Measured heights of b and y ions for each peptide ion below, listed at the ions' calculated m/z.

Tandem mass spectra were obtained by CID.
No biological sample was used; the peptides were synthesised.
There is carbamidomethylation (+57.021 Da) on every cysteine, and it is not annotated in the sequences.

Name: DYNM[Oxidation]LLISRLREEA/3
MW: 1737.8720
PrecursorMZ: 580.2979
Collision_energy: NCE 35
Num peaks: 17
279.098 4 b2
387.217 2 y6²⁺
393.140 2 b3
430.733 5 y7²⁺
487.275 22 y8²⁺
504.241 2 y4
540.176 4 b4
543.817 20 y9²⁺
561.784 14 b9²⁺
600.359 15 y10²⁺
617.325 2 y5
618.326 1 b10²⁺
653.260 2 b5
673.877 18 y11²⁺
730.898 100 y12²⁺
766.344 3 b6
825.419 3 b13²⁺

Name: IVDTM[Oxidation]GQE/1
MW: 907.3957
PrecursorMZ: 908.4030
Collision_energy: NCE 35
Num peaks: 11
276.119 2 y2
328.187 2 b3
333.140 7 y3
429.234 2 b4
480.176 20 y4
576.270 29 b5
581.224 26 y5
633.291 14 b6
696.250 55 y6
761.350 100 b7
795.319 5 y7

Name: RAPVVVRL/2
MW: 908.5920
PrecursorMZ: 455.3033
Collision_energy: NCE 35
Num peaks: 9
228.146 22 b2
341.734 33 y6²⁺
389.756 100 b7²⁺
424.267 33 b4
486.340 22 y4
523.335 100 b5
622.404 89 b6
682.461 100 y6
753.498 67 y7

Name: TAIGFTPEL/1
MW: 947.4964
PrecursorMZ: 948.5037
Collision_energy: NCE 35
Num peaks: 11
286.176 3 b3
358.197 64 y3
459.245 73 y4
490.266 9 b5
591.314 100 b6
606.313 5 y5
663.335 16 y6
688.366 15 b7
776.419 76 y7
817.409 61 b8
847.456 7 y8

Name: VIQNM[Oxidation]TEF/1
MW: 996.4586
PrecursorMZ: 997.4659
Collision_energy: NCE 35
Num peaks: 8
455.261 2 b4
543.212 4 y4
602.297 18 b5
657.255 19 y5
703.344 16 b6
785.313 26 y6
832.387 100 b7
898.398 6 y7

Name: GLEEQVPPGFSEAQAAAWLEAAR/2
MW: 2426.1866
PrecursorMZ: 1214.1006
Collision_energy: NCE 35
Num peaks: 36
446.236 1 y4
557.257 1 b5
559.320 3 y5
656.325 16 b6
745.399 6 y6
753.378 2 b7
816.436 5 y7
837.915 2 y16²⁺
886.442 88 y17²⁺
887.473 5 y8
907.452 1 b9
935.976 4 y18²⁺
958.510 4 y9
1000.005 2 y19²⁺
1054.520 8 b10
1064.526 2 y20²⁺
1086.569 3 y10
1129.048 5 y21²⁺
1141.552 3 b11
1157.606 5 y11
1185.590 3 y22²⁺
1270.595 1 b12
1286.649 3 y12
1341.632 2 b13
1373.681 10 y13
1469.691 2 b14
1520.749 3 y14
1540.728 3 b15
1577.771 4 y15
1611.765 3 b16
1674.823 6 y16
1682.802 5 b17
1771.876 100 y17
1868.881 2 b18
1870.945 3 y18
1981.965 2 b19

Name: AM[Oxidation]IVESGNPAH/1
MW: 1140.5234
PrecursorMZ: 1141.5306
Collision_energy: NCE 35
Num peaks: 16
324.167 10 y3
332.164 2 b3
431.232 8 b4
438.210 10 y4
495.231 19 y5
560.275 9 b5
582.263 74 y6
647.307 6 b6
704.328 3 b7
711.306 45 y7
810.374 39 y8
818.371 55 b8
915.424 10 b9
923.458 39 y9
986.461 100 b10
1070.494 1 y10

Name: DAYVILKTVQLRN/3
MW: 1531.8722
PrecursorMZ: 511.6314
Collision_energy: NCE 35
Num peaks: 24
187.071 7 b2
265.656 1 y4²⁺
289.162 2 y2
315.190 2 y5²⁺
350.135 28 b3
365.714 2 y6²⁺
402.246 10 y3
429.761 15 y7²⁺
449.203 28 b4
452.761 2 b8²⁺
486.303 39 y8²⁺
502.295 9 b9²⁺
530.305 20 y4
542.846 87 y9²⁺
562.287 9 b5
566.324 4 b10²⁺
592.380 85 y10²⁺
622.866 9 b11²⁺
629.373 2 y5
673.911 100 y11²⁺
675.371 22 b6
700.917 50 b12²⁺
730.421 5 y6
904.514 3 b8

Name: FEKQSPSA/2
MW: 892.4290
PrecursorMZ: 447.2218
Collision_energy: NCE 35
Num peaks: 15
177.087 3 y2
274.140 30 y3
277.118 49 b2
359.182 6 b6²⁺
361.172 9 y4
373.688 2 y7²⁺
402.698 35 b7²⁺
405.213 3 b3
489.230 3 y5
533.272 9 b4
617.325 100 y6
620.304 24 b5
717.357 3 b6
746.368 10 y7
804.389 2 b7